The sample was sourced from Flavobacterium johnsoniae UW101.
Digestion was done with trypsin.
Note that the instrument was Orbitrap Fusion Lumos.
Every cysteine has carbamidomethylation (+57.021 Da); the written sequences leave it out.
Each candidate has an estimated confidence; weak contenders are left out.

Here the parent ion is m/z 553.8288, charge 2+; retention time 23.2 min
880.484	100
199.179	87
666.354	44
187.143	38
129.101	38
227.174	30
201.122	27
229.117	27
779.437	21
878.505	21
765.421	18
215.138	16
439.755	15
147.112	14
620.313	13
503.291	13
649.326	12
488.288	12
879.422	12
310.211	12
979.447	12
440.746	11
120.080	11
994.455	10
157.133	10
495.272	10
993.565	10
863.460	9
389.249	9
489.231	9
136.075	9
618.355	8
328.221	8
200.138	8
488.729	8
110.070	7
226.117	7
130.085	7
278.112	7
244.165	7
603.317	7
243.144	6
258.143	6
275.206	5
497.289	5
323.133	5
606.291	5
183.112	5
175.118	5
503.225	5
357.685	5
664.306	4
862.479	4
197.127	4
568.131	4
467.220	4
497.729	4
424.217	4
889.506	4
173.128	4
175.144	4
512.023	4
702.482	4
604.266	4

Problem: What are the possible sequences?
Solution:
#1 IITIYNNKK | 0.99

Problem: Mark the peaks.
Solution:
147.112: y1
275.206: y2
389.249: y3
503.291: y4
666.354: y5
779.437: y6
880.484: y7
440.746: y7++
993.565: y8
497.289: y8++
227.174: b2
328.221: b3
129.101: y1-H2O
130.085: y1-NH3
649.326: y5-NH3
862.479: y7-H2O
863.460: y7-NH3
310.211: b3-H2O
199.179: a2
187.143: int(IT-CO)
197.127: int(IT-H2O)
215.138: int(IT)
243.144: int(NK)
278.112: int(YN)
136.075: immonium Y

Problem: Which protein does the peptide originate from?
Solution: Uncharacterized protein (Fjoh_2356, A5FHD7), residues 148 to 156.